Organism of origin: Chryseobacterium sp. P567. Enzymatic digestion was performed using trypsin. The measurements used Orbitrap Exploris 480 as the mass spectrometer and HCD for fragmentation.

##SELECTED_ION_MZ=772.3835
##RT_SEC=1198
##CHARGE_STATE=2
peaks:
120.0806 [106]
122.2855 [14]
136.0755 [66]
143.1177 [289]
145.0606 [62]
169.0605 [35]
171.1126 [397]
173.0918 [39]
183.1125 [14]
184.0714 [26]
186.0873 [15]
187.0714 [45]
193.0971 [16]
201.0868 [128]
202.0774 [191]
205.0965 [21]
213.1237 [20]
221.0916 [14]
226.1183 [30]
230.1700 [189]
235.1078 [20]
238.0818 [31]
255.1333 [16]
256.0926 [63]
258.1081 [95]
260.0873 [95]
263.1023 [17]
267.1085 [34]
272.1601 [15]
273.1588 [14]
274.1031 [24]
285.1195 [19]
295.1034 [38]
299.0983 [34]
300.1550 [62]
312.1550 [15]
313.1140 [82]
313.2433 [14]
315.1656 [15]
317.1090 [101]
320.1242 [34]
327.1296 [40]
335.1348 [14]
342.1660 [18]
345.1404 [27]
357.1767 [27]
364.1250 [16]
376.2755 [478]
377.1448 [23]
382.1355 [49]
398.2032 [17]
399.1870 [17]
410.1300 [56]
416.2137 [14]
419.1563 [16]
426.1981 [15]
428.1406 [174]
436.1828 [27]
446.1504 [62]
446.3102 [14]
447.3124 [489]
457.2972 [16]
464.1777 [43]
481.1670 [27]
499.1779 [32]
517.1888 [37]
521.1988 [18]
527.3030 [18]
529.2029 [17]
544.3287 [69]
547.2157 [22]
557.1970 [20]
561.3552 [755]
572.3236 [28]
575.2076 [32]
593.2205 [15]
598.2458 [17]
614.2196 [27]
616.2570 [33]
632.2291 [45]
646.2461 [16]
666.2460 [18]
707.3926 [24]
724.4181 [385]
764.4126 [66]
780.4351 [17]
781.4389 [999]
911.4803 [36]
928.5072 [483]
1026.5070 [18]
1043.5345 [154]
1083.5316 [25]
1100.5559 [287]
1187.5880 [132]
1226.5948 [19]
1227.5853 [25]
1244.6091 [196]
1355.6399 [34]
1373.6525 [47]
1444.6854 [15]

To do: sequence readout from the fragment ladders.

Precursor: m/z 772.3835; charge: 2+; neutral mass: 1542.752 Da.

y series read C-terminus first; origin at water plus a proton (19.018):
y1 376.2755: +357.2577 = K(+229.16)
y2 447.3124: +71.0369 = A
y3 561.3552: +114.0428 = N
y4 724.4181: +163.0629 = Y
y5 781.4389: +57.0208 = G
y6 928.5072: +147.0683 = F
y7 1043.5345: +115.0273 = D
y8 1100.5559: +57.0214 = G
y9 1187.5880: +87.0321 = S
y10 1244.6091: +57.0211 = G
y11 1373.6525: +129.0434 = E
y12 1444.6854: +71.0329 = A
MH+ exceeds the last y ion by 99.07, corresponding to V

b fragments, read from the N-terminus, starting with one proton (1.007):
b2 171.1126: +170.1053 = a gap, perhaps A + V, or G + L/I
b3 300.1550: +129.0424 = E
b4 357.1767: +57.0217 = G
b ion 616.2570: +259.0803 = a gap, perhaps C(+57.02) + V, or M + Q

Calculated mass 1542.752 Da; matched peptide VAEGSGDFGYNAK(+229.16).

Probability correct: 0.99
Peak labels: 376.2755 = y1 | 447.3124 = y2 | 561.3552 = y3 | 724.4181 = y4 | 781.4389 = y5 | 928.5072 = y6 | 1043.5345 = y7 | 1100.5559 = y8 | 1187.5880 = y9 | 1244.6091 = y10 | 1373.6525 = y11 | 1444.6854 = y12 | 171.1126 = b2 | 300.1550 = b3 | 357.1767 = b4 | 616.2570 = b7 | 544.3287 = y3-NH3 | 707.3926 = y4-NH3 | 764.4126 = y5-NH3 | 911.4803 = y6-NH3 | 1026.5070 = y7-NH3 | 1083.5316 = y8-NH3 | 1226.5948 = y10-H2O | 1227.5853 = y10-NH3 | 1355.6399 = y11-H2O | 426.1981 = b5-H2O | 598.2458 = b7-H2O | 143.1177 = a2 | 272.1601 = a3 | 145.0606 = int. GS | 169.0605 = int. EG-H2O | 173.0918 = int. AE-CO | 186.0873 = int. NA | 187.0714 = int. EG | 193.0971 = int. GY-CO | 201.0868 = int. AE | 205.0965 = int. FG | 221.0916 = int. GY | 235.1078 = int. DF-CO | 256.0926 = int. EGS-H2O | 258.1081 = int. AEG | 260.0873 = int. SGD | 263.1023 = int. DF | 274.1031 = int. EGS | 317.1090 = int. GSGD | 320.1242 = int. GDF | 335.1348 = int. GYN | 345.1404 = int. AEGS | 377.1448 = int. GDFG | 120.0806 = immonium F | 136.0755 = immonium Y | 230.1700 = intact tag